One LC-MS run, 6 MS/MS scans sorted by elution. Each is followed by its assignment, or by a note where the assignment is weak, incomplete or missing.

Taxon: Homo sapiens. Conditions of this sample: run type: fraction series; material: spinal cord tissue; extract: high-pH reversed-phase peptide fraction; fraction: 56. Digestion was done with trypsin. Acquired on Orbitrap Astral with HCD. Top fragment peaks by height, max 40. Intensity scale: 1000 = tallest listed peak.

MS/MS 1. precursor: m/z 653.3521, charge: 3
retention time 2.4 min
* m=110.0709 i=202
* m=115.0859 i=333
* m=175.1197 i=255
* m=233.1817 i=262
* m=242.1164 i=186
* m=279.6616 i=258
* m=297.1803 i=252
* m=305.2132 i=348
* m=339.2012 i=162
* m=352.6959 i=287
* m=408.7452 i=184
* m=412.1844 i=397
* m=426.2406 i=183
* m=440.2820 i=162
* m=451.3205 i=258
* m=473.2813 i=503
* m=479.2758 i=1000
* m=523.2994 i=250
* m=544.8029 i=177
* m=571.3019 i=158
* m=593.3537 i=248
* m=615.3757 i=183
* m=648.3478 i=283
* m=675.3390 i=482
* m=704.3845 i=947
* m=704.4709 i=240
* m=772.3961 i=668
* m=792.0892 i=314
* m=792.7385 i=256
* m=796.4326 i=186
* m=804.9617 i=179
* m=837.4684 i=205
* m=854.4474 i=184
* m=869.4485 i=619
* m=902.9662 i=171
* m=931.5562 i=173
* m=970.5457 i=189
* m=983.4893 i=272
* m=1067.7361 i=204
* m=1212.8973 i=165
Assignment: (+304.21)-SSPQIRN(+0.98)PPSDAVQR picked at isotope +1 (85%)
Bond coverage: 7 of 14 | Protein: Peripheral plasma membrane protein CASK (CASK, O14936)
Fragment annotation:
* m=110.0709 i=202 (none)
* m=115.0859 i=333 (none)
* m=175.1197 i=255 (y1)
* m=233.1817 i=262 (none)
* m=242.1164 i=186 (none)
* m=279.6616 i=258 (none)
* m=297.1803 i=252 (none)
* m=305.2132 i=348 (intact tag)
* m=339.2012 i=162 (internal PQI)
* m=352.6959 i=287 (none)
* m=408.7452 i=184 (none)
* m=412.1844 i=397 (none)
* m=426.2406 i=183 (none)
* m=440.2820 i=162 (none)
* m=451.3205 i=258 (none)
* m=473.2813 i=503 (y4)
* m=479.2758 i=1000 (b2)
* m=523.2994 i=250 (none)
* m=544.8029 i=177 (b7++)
* m=571.3019 i=158 (none)
* m=593.3537 i=248 (none)
* m=615.3757 i=183 (none)
* m=648.3478 i=283 (none)
* m=675.3390 i=482 (y6)
* m=704.3845 i=947 (b4)
* m=704.4709 i=240 (none)
* m=772.3961 i=668 (y7)
* m=792.0892 i=314 (none)
* m=792.7385 i=256 (none)
* m=796.4326 i=186 (none)
* m=804.9617 i=179 (none)
* m=837.4684 i=205 (none)
* m=854.4474 i=184 (none)
* m=869.4485 i=619 (y8)
* m=902.9662 i=171 (none)
* m=931.5562 i=173 (none)
* m=970.5457 i=189 (none)
* m=983.4893 i=272 (none)
* m=1067.7361 i=204 (none)
* m=1212.8973 i=165 (none)

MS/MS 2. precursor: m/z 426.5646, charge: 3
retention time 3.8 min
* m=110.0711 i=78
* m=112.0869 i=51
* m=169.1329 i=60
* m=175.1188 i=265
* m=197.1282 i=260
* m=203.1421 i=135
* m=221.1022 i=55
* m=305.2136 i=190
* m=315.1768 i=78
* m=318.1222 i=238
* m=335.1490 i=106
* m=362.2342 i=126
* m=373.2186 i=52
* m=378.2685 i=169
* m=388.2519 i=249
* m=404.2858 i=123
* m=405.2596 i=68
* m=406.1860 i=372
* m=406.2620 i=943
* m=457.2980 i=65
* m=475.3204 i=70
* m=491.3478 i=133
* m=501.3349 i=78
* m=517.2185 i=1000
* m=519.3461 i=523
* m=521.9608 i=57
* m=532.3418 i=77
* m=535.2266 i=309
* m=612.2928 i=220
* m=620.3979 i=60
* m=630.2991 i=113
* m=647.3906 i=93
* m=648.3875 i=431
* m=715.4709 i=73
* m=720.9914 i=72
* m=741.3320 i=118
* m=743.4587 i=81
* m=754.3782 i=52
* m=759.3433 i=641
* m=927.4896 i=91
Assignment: (+304.21)-TLEIE(-18.01)AC(+57.02)R (60%)
Fragment annotation:
* m=110.0711 i=78 (none)
* m=112.0869 i=51 (immonium R-NH3)
* m=169.1329 i=60 (none)
* m=175.1188 i=265 (y1)
* m=197.1282 i=260 (none)
* m=203.1421 i=135 (none)
* m=221.1022 i=55 (none)
* m=305.2136 i=190 (intact tag)
* m=315.1768 i=78 (none)
* m=318.1222 i=238 (y2-NH3)
* m=335.1490 i=106 (y2)
* m=362.2342 i=126 (none)
* m=373.2186 i=52 (none)
* m=378.2685 i=169 (a1)
* m=388.2519 i=249 (none)
* m=404.2858 i=123 (none)
* m=405.2596 i=68 (none)
* m=406.1860 i=372 (y3)
* m=406.2620 i=943 (b1)
* m=457.2980 i=65 (none)
* m=475.3204 i=70 (none)
* m=491.3478 i=133 (a2)
* m=501.3349 i=78 (b2-H2O)
* m=517.2185 i=1000 (y4)
* m=519.3461 i=523 (b2)
* m=521.9608 i=57 (none)
* m=532.3418 i=77 (none)
* m=535.2266 i=309 (none)
* m=612.2928 i=220 (y5-H2O)
* m=620.3979 i=60 (a3)
* m=630.2991 i=113 (y5)
* m=647.3906 i=93 (none)
* m=648.3875 i=431 (b3)
* m=715.4709 i=73 (none)
* m=720.9914 i=72 (none)
* m=741.3320 i=118 (y6-H2O)
* m=743.4587 i=81 (b4-H2O)
* m=754.3782 i=52 (none)
* m=759.3433 i=641 (y6)
* m=927.4896 i=91 (none)

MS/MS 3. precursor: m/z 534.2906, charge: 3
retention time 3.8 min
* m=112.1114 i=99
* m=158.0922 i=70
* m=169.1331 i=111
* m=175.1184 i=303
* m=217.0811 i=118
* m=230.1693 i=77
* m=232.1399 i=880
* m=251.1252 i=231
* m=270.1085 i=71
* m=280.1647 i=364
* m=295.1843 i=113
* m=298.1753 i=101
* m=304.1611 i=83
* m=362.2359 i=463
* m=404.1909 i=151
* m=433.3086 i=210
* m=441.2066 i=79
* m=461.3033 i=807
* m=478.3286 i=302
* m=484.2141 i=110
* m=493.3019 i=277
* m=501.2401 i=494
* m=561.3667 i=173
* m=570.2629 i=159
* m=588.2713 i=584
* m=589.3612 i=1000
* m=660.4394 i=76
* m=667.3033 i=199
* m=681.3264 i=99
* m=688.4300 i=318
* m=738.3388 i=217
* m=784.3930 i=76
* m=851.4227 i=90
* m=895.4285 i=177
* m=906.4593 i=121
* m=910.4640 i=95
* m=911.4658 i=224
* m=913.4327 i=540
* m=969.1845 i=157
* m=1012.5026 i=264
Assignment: (+304.21)-GVQVET(-18.01)ISPGDGR (75%); alternatively (+304.21)-GVQVE(-18.01)TISPGDGR (5%); alternatively (+304.21)-GVQVETIS(-18.01)PGDGR (5%)
Protein: Peptidyl-prolyl cis-trans isomerase FKBP1A (FKBP1A, P62942)
Fragment annotation under the best match:
* m=112.1114 i=99 (none)
* m=158.0922 i=70 (y1-NH3)
* m=169.1331 i=111 (none)
* m=175.1184 i=303 (y1)
* m=217.0811 i=118 (none)
* m=230.1693 i=77 (none)
* m=232.1399 i=880 (y2)
* m=251.1252 i=231 (y5++)
* m=270.1085 i=71 (internal PGD)
* m=280.1647 i=364 (internal ISP-H2O)
* m=295.1843 i=113 (none)
* m=298.1753 i=101 (internal ISP)
* m=304.1611 i=83 (none)
* m=362.2359 i=463 (b1)
* m=404.1909 i=151 (y4)
* m=433.3086 i=210 (a2)
* m=441.2066 i=79 (none)
* m=461.3033 i=807 (b2)
* m=478.3286 i=302 (none)
* m=484.2141 i=110 (y5-NH3)
* m=493.3019 i=277 (none)
* m=501.2401 i=494 (y5)
* m=561.3667 i=173 (a3)
* m=570.2629 i=159 (y6-H2O)
* m=588.2713 i=584 (y6)
* m=589.3612 i=1000 (b3)
* m=660.4394 i=76 (a4)
* m=667.3033 i=199 (none)
* m=681.3264 i=99 (none)
* m=688.4300 i=318 (b4)
* m=738.3388 i=217 (none)
* m=784.3930 i=76 (y8)
* m=851.4227 i=90 (none)
* m=895.4285 i=177 (y9-H2O)
* m=906.4593 i=121 (none)
* m=910.4640 i=95 (none)
* m=911.4658 i=224 (none)
* m=913.4327 i=540 (y9)
* m=969.1845 i=157 (none)
* m=1012.5026 i=264 (y10)

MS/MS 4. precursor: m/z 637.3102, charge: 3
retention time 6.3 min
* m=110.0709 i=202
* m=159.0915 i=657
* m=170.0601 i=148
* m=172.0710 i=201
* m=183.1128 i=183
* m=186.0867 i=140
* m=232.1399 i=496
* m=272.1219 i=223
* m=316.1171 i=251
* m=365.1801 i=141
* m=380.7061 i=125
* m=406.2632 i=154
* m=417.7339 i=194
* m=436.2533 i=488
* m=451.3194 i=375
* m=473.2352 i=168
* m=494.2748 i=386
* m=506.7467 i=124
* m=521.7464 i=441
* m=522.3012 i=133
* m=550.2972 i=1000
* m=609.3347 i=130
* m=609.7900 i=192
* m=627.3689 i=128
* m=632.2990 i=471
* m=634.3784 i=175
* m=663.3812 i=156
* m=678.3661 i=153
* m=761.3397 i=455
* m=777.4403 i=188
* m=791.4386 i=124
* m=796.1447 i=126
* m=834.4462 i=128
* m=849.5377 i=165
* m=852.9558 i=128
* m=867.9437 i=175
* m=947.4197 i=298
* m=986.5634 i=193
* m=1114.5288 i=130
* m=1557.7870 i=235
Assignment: (+304.21)-MNINGQWEGEVN(+0.98)GR picked at isotope +1 (45%)
Fragment annotation:
* m=110.0709 i=202 (none)
* m=159.0915 i=657 (immonium W)
* m=170.0601 i=148 (none)
* m=172.0710 i=201 (internal NG)
* m=183.1128 i=183 (none)
* m=186.0867 i=140 (internal GQ)
* m=232.1399 i=496 (y2)
* m=272.1219 i=223 (internal VN(+0.98)G)
* m=316.1171 i=251 (none)
* m=365.1801 i=141 (none)
* m=380.7061 i=125 (none)
* m=406.2632 i=154 (none)
* m=417.7339 i=194 (none)
* m=436.2533 i=488 (b1)
* m=451.3194 i=375 (none)
* m=473.2352 i=168 (none)
* m=494.2748 i=386 (none)
* m=506.7467 i=124 (none)
* m=521.7464 i=441 (none)
* m=522.3012 i=133 (a2)
* m=550.2972 i=1000 (b2)
* m=609.3347 i=130 (none)
* m=609.7900 i=192 (none)
* m=627.3689 i=128 (none)
* m=632.2990 i=471 (y6)
* m=634.3784 i=175 (none)
* m=663.3812 i=156 (b3)
* m=678.3661 i=153 (none)
* m=761.3397 i=455 (y7)
* m=777.4403 i=188 (none)
* m=791.4386 i=124 (none)
* m=796.1447 i=126 (none)
* m=834.4462 i=128 (b5)
* m=849.5377 i=165 (none)
* m=852.9558 i=128 (none)
* m=867.9437 i=175 (none)
* m=947.4197 i=298 (y8)
* m=986.5634 i=193 (none)
* m=1114.5288 i=130 (none)
* m=1557.7870 i=235 (none)

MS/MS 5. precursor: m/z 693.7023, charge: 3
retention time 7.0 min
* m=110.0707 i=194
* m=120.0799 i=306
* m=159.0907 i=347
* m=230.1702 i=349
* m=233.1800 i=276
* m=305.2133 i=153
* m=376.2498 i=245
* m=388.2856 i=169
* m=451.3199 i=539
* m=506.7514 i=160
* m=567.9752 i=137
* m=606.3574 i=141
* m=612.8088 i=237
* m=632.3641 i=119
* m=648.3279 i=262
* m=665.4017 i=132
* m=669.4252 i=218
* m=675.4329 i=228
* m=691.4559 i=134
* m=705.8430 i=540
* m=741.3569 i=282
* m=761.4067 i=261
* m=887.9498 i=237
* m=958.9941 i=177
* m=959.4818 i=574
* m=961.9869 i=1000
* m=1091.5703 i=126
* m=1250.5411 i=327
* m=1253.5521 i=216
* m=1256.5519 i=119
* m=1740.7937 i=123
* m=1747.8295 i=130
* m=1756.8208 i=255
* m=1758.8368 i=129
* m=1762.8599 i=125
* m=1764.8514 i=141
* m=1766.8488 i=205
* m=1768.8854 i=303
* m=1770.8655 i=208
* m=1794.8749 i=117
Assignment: (+304.21)-AQQEQELAADAFK(+304.21), carrying a sodium ion in place of a proton (+21.982 Da) at an undetermined site (40%)
Fragment annotation:
* m=110.0707 i=194 (none)
* m=120.0799 i=306 (immonium F)
* m=159.0907 i=347 (none)
* m=230.1702 i=349 (none)
* m=233.1800 i=276 (none)
* m=305.2133 i=153 (intact tag)
* m=376.2498 i=245 (b1)
* m=388.2856 i=169 (none)
* m=451.3199 i=539 (y1)
* m=506.7514 i=160 (none)
* m=567.9752 i=137 (none)
* m=606.3574 i=141 (none)
* m=612.8088 i=237 (none)
* m=632.3641 i=119 (b3)
* m=648.3279 i=262 (none)
* m=665.4017 i=132 (none)
* m=669.4252 i=218 (y3)
* m=675.4329 i=228 (none)
* m=691.4559 i=134 (none)
* m=705.8430 i=540 (none)
* m=741.3569 i=282 (none)
* m=761.4067 i=261 (b4)
* m=887.9498 i=237 (none)
* m=958.9941 i=177 (none)
* m=959.4818 i=574 (none)
* m=961.9869 i=1000 (none)
* m=1091.5703 i=126 (none)
* m=1250.5411 i=327 (none)
* m=1253.5521 i=216 (none)
* m=1256.5519 i=119 (none)
* m=1740.7937 i=123 (none)
* m=1747.8295 i=130 (none)
* m=1756.8208 i=255 (none)
* m=1758.8368 i=129 (none)
* m=1762.8599 i=125 (none)
* m=1764.8514 i=141 (none)
* m=1766.8488 i=205 (none)
* m=1768.8854 i=303 (none)
* m=1770.8655 i=208 (none)
* m=1794.8749 i=117 (none)

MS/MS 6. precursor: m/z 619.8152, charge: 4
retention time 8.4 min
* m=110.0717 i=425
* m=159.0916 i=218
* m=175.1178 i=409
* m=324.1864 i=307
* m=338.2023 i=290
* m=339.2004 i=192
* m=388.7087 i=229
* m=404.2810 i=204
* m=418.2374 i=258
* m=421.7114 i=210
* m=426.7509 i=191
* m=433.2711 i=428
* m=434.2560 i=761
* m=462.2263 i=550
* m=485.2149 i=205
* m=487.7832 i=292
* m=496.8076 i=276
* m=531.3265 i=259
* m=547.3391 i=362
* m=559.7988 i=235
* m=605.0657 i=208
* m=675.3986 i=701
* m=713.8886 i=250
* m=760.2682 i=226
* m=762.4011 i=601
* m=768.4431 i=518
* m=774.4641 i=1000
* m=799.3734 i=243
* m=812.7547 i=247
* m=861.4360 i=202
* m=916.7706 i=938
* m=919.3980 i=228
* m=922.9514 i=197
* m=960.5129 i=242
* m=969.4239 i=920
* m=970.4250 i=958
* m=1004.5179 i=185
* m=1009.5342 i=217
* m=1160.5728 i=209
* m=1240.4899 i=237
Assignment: (+304.21)-QVDDLEVWSHTNDTIGSVR picked at isotope +1 (90%)
Bond coverage: 7 of 18 | Protein: Ubiquitin carboxyl-terminal hydrolase 9X (USP9X, Q93008)
Fragment annotation:
* m=110.0717 i=425 (immonium H)
* m=159.0916 i=218 (immonium W)
* m=175.1178 i=409 (y1)
* m=324.1864 i=307 (none)
* m=338.2023 i=290 (none)
* m=339.2004 i=192 (none)
* m=388.7087 i=229 (none)
* m=404.2810 i=204 (none)
* m=418.2374 i=258 (y4)
* m=421.7114 i=210 (none)
* m=426.7509 i=191 (none)
* m=433.2711 i=428 (b1)
* m=434.2560 i=761 (none)
* m=462.2263 i=550 (none)
* m=485.2149 i=205 (none)
* m=487.7832 i=292 (none)
* m=496.8076 i=276 (none)
* m=531.3265 i=259 (y5)
* m=547.3391 i=362 (none)
* m=559.7988 i=235 (none)
* m=605.0657 i=208 (none)
* m=675.3986 i=701 (none)
* m=713.8886 i=250 (none)
* m=760.2682 i=226 (none)
* m=762.4011 i=601 (b4)
* m=768.4431 i=518 (none)
* m=774.4641 i=1000 (none)
* m=799.3734 i=243 (none)
* m=812.7547 i=247 (none)
* m=861.4360 i=202 (y8)
* m=916.7706 i=938 (none)
* m=919.3980 i=228 (none)
* m=922.9514 i=197 (none)
* m=960.5129 i=242 (none)
* m=969.4239 i=920 (none)
* m=970.4250 i=958 (none)
* m=1004.5179 i=185 (b6)
* m=1009.5342 i=217 (none)
* m=1160.5728 i=209 (none)
* m=1240.4899 i=237 (none)